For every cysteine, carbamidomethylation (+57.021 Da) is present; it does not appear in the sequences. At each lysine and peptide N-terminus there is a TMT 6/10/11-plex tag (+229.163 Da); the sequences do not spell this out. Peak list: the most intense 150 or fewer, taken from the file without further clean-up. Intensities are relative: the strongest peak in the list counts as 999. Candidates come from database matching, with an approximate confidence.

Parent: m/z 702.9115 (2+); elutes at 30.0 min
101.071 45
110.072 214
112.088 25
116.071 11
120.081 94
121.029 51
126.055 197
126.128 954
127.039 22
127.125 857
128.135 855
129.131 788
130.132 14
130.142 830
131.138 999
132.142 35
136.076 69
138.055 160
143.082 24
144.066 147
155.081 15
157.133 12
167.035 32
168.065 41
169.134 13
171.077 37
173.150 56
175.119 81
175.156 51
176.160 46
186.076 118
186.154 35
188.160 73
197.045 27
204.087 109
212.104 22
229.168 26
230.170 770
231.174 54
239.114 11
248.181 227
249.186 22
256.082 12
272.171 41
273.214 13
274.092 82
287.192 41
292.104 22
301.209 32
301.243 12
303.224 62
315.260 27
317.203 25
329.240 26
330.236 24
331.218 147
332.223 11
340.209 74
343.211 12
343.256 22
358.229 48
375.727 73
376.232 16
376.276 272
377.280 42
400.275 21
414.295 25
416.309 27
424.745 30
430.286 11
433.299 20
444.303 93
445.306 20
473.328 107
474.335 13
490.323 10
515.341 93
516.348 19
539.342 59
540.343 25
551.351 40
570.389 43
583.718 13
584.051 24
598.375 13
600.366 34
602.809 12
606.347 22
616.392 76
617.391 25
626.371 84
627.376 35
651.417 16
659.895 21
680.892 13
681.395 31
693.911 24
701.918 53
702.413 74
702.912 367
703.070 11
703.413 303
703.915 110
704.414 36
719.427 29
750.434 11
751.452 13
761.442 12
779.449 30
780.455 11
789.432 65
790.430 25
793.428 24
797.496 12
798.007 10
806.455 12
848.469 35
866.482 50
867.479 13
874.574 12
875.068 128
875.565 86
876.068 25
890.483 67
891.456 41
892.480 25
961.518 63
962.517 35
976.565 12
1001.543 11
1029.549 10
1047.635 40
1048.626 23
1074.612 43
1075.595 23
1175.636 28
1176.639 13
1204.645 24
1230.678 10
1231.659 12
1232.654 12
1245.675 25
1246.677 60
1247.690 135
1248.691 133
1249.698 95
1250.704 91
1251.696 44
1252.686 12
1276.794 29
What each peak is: 131.138 = reporter | 126.128 = reporter | 127.125 = reporter | 128.135 = reporter | 130.142 = reporter | 129.131 = reporter | 230.170 = intact tag | 702.912 = precursor 2+ | 703.413 = precursor 2+ isotope | 376.276 = y(1) | 331.218 = b(1) | 703.915 = precursor 2+ 2nd isotope | 515.341 = b(3) | 444.303 = b(2) | 626.371 = y(3) | 616.392 = b(4) | 136.076 = Y immonium | 890.483 = y(5) | 789.432 = y(4) | 961.518 = y(6) | 303.224 = a(1) | 539.342 = y(2) | 231.174 = intact tag isotope | 866.482 = b(6) | 1074.612 = y(7) | 377.280 = y(1) isotope | 704.414 = precursor 2+ 3rd isotope | 627.376 = y(3) isotope | 962.517 = y(6) isotope | 132.142 = reporter isotope | 848.469 = b(6)-H2O | 779.449 = b(5) | 416.309 = a(2) | 540.343 = y(2) isotope | 790.430 = y(4) isotope | 617.391 = b(4) isotope | 693.911 = precursor-H2O 2+ | 445.306 = b(2) isotope | 516.348 = b(3) isotope | 130.132 = reporter | 867.479 = b(6) isotope | 598.375 = b(4)-H2O | 751.452 = a(5) | 761.442 = b(5)-H2O | 780.455 = b(5) isotope | 332.223 = b(1) isotope | 1029.549 = b(7)
Plausible peptides:
- TLATYSYK: 99%
Mods: only the fixed ones | Molecular formula: C60[13C]8H107N11[15N]2O18 | Theoretical neutral mass: 1403.8066 Da | Cleavages seen: 7 of 7 | Species: Homo sapiens | Order not shown by the fragments: none

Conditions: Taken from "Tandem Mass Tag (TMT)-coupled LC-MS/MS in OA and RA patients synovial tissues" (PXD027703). Sample organism: Homo sapiens. Recorded for this sample: run type: fraction series; material: synovial tissue; mixed groups: rheumatoid arthritis pools and osteoarthritis pools; extract: high pH reversed-phase peptide fraction. The enzyme used for digestion was trypsin. MS/MS on Q Exactive, fragmentation by HCD.